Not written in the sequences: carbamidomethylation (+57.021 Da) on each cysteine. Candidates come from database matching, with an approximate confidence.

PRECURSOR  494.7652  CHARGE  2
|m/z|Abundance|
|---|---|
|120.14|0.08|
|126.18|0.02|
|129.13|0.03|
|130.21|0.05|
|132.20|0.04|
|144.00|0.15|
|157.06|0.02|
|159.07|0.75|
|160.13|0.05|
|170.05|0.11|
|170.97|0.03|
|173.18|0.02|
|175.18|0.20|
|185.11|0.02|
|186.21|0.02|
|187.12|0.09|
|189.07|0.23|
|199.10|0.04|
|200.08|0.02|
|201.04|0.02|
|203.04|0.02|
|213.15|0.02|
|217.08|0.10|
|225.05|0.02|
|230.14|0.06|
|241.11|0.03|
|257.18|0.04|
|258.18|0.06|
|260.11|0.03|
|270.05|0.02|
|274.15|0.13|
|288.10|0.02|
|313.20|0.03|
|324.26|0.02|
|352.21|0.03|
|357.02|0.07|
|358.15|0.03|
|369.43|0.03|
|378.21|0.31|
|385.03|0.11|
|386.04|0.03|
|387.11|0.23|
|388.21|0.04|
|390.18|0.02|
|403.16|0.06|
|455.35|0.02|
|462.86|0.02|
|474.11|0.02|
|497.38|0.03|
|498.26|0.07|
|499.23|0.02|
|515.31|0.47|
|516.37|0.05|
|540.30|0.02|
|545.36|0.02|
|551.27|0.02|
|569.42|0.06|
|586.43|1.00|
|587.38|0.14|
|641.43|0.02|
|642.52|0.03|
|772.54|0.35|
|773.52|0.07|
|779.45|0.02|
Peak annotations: 586.43 y5, 159.07 imm. W, 515.31 y4, 772.54 y6, 387.11 y3 or y6++, 189.07 a2, 175.18 y1, 587.38 y5 M+1, 274.15 y2, 385.03 b3-H2O, 217.08 b2, 498.26 y4-NH3, 773.52 y6 M+1, 403.16 b3, 258.18 y4++, 569.42 y5-NH3, 516.37 y4 M+1, 199.10 b2-H2O, 257.18 y2-NH3, 386.04 b3-H2O M+1, 499.23 y4-NH3 M+1, 474.11 b4, 157.06 y1-H2O
Plausible peptides:
* DTWAQLVR - 99%
Modifications: none
Chemical formula: C44H69N13O13
Calculated mass: 987.5138 Da
Precursor error: +2.1 ppm
Bond coverage: 5 of 7
Taxon: Methylorubrum extorquens
Neutral mass: 987.516 Da

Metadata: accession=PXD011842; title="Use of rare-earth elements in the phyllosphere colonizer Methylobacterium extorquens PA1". This sample is of Methylorubrum extorquens PA1 origin. The sample: strain: PA1; material: bacterial cells. For digestion, trypsin was used. The measurements used Orbitrap Fusion as the mass spectrometer and HCD for fragmentation. Fragment tolerance: 0.5 m/z.